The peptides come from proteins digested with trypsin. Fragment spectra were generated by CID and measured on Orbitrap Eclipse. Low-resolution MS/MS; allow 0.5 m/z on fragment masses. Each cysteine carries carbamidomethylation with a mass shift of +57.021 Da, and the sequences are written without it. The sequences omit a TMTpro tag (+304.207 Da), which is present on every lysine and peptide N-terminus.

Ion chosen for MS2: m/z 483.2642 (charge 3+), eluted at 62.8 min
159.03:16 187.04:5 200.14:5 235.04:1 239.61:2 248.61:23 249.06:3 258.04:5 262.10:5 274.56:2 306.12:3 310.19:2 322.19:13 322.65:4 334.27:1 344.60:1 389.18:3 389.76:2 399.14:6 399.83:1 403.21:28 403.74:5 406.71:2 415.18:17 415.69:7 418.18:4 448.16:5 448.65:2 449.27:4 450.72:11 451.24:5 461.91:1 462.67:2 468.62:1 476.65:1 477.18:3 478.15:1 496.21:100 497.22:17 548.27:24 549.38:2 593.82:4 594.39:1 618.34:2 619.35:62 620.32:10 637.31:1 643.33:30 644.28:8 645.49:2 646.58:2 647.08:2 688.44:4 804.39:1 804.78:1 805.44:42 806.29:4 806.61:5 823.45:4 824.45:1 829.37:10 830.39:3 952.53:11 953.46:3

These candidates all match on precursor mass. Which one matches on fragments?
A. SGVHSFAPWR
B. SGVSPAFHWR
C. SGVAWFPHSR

Which one? C, SGVAWFPHSR.

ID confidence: firm
Explained peaks: [(159.03, "W immonium"), (200.14, "y3^2"), (248.61, "y4^2"), (262.10, "y2"), (322.19, "y5^2"), (399.14, "y3"), (403.21, "b5^2"), (415.18, "y6^2"), (449.27, "b2"), (450.72, "y7^2"), (496.21, "y4"), (497.22, "y4 13C"), (548.27, "b3"), (549.38, "b3 13C"), (593.82, "b8^2"), (619.35, "b4"), (620.32, "b4 13C"), (643.33, "y5"), (644.28, "y5 13C"), (805.44, "b5"), (806.29, "b5 13C"), (829.37, "y6"), (830.39, "y6 13C"), (952.53, "b6"), (953.46, "b6 13C")]